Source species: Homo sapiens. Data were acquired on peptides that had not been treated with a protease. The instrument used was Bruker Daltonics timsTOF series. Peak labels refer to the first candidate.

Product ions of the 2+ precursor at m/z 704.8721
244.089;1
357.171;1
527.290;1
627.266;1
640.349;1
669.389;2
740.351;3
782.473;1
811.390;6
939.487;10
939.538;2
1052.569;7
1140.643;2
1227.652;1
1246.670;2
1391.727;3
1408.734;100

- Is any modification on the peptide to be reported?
  Yes. Modification entry: acetylation on the N-terminus.

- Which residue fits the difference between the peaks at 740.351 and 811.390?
  The step is 71.039; alanine (A) has residue mass 71.037 and matches it.

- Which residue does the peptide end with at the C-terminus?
  It is tyrosine (Y).

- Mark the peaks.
  627.266 y5, 740.351 y6 +L, 811.390 y7 +A, 939.487 y8 +K, 1052.569 y9 +L, 640.349 y12 2+ +GGL, 244.089 b3 +[+42.0106]-SGG, 357.171 b4 +L, 669.389 b7 +LKA, 782.473 b8 +L, 1140.643 b11 +RSD, 1227.652 b12 +S, 1408.734 p

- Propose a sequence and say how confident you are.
    [+42.0106]-SGGLLKALRSDSY (very high)

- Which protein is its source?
  Nuclear cap-binding protein subunit 2 (NCBP2, P52298), residues 2 to 14.

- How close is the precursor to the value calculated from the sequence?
  Calc. m/z 704.8752, error -4.4 ppm.

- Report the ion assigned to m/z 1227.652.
  You are looking at b12 at m/z 1227.652, which corresponds to the first 12 residues (SGGLLKALRSDS), charge 1+.